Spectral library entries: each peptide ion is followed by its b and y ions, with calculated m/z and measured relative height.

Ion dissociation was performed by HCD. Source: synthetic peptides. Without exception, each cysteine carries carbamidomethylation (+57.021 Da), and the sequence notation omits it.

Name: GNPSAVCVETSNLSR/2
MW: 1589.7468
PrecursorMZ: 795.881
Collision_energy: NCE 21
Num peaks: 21
172.072 2 b2
175.119 2 y1
262.151 5 y2
269.124 2 b3
356.156 3 b4
427.194 8 b5
489.278 3 y4
526.262 21 b6
576.310 6 y5
677.358 8 y6
686.293 5 b7
710.348 100 y13++
785.361 7 b8
806.400 14 y7
905.469 9 y8
914.404 3 b9
1065.499 32 y9
1164.568 20 y10
1235.605 6 y11
1322.637 3 y12
1419.690 2 y13

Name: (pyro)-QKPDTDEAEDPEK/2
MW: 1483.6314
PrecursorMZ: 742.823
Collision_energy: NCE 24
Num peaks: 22
147.113 10 y1
240.134 53 b2
276.155 3 y2
337.187 4 b3
373.208 100 y3
452.214 18 b4
488.235 17 y4
553.262 6 b5
617.278 5 y5
623.260 71 y11++
668.289 12 b6
688.315 12 y6
797.331 7 b7
817.357 12 y7
868.368 4 b8
932.384 11 y8
997.411 10 b9
1033.432 16 y9
1112.438 62 b10
1148.459 5 y10
1245.512 38 y11
1338.533 7 b12

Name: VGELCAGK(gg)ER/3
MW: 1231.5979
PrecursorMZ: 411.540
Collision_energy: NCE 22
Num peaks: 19
157.097 11 b2
175.119 5 y1
273.653 3 y3++
286.140 6 b3
302.164 4 y4++
304.162 7 y2
337.683 4 y5++
399.224 5 b4
417.698 24 y6++
474.240 35 y7++
529.750 15 b9++
538.761 21 y8++
546.299 8 y3
559.254 3 b5
567.272 100 y9++
603.321 37 y4
674.358 32 y5
834.389 19 y6
947.473 4 y7

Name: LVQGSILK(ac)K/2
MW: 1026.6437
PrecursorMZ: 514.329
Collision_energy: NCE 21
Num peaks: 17
147.113 11 y1
213.160 54 b2
317.218 7 y2
341.218 25 b3
398.240 3 b4
408.253 98 y7++
430.302 11 y3
457.787 14 y8++
485.272 2 b5
543.386 5 y4
598.356 1 b6
630.419 9 y5
687.440 62 y6
711.440 2 b7
815.499 100 y7
881.545 8 b8
914.567 5 y8

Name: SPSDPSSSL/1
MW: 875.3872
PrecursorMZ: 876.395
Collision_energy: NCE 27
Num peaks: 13
185.092 6 b2
272.124 4 b3
306.166 2 y3
387.151 24 b4
393.198 1 y4
484.204 6 b5
490.251 100 y5
571.236 13 b6
605.278 12 y6
658.268 19 b7
692.310 3 y7
745.300 20 b8
789.362 7 y8